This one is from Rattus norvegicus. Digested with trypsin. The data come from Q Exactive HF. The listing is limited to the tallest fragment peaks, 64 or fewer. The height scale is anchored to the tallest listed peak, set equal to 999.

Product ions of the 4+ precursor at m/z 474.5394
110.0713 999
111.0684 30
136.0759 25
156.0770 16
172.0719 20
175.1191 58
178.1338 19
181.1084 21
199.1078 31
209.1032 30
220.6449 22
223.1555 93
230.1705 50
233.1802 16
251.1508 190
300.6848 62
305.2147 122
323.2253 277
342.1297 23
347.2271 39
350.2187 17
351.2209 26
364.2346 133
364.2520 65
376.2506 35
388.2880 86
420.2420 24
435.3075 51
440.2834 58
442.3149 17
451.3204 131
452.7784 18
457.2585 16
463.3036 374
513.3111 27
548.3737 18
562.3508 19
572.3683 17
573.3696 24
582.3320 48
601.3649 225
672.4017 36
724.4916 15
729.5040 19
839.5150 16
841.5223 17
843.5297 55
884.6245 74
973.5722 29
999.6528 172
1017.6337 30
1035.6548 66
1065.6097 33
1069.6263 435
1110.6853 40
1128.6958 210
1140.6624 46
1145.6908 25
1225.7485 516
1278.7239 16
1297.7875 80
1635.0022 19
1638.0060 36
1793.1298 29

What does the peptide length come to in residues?
11 residues long.

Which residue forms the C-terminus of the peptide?
It is lysine (K).

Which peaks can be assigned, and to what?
{"y1 +K(+304.21)": 451.3204, "y2(2+) +K(+304.21)": 442.3149, "b2 +HL": 251.1508, "b3 +L": 364.2346, "b4 +V": 463.3036, "b5(2+) +H": 300.6848, "a2": 223.1555, "a4": 435.3075, "internal-PED": 342.1297, "internal-LVH": 350.2187, "imm(H)": 110.0713, "tag ion": 305.2147}

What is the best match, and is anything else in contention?
HLLVHAPEDK(+304.21)K(+304.21) 0.99

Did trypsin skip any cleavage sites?
Cleavage did not occur after K10; the total is 1.

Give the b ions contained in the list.
b2, b3, b4 and b5.